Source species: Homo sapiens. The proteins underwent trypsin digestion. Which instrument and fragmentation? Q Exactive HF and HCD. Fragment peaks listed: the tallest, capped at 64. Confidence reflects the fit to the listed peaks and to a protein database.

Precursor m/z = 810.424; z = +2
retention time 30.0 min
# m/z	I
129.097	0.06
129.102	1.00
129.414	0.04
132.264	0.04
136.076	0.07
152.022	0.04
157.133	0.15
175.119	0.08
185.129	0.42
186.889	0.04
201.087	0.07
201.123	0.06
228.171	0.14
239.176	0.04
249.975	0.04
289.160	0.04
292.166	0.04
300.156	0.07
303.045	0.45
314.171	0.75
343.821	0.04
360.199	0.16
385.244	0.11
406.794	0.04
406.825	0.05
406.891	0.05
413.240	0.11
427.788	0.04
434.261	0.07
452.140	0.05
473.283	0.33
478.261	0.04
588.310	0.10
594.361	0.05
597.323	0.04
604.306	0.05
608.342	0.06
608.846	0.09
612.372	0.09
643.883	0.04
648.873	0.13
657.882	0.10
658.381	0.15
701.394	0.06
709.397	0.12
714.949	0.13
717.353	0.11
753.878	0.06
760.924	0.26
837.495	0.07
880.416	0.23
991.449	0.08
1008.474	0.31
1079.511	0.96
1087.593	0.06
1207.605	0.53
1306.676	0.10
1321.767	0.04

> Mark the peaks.
y9 (1079.511), b3 (314.171), y10 (1207.605), b2 (185.129), y4 (473.283), y8 (1008.474), y7 (880.416), y3 (360.199), a2 (157.133), int VK (228.171), a4 (385.244), b4 (413.240), y6 (717.353), y5 (588.310), y11 (1306.676), b6 (612.372), y8-NH3 (991.449), y1 (175.119), int AE (201.087), int AEV (300.156), immonium Y (136.076), y13^2 (753.878), y10^2 (604.306), b6-H2O (594.361), y2 (289.160)

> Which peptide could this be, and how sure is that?
IAEVKAQYEDIANR
Probability: 0.99
Runners-up: nothing close

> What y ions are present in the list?
y1, y2, y3, y4, y5, y6, y7, y8, y9, y10, y11 and y13.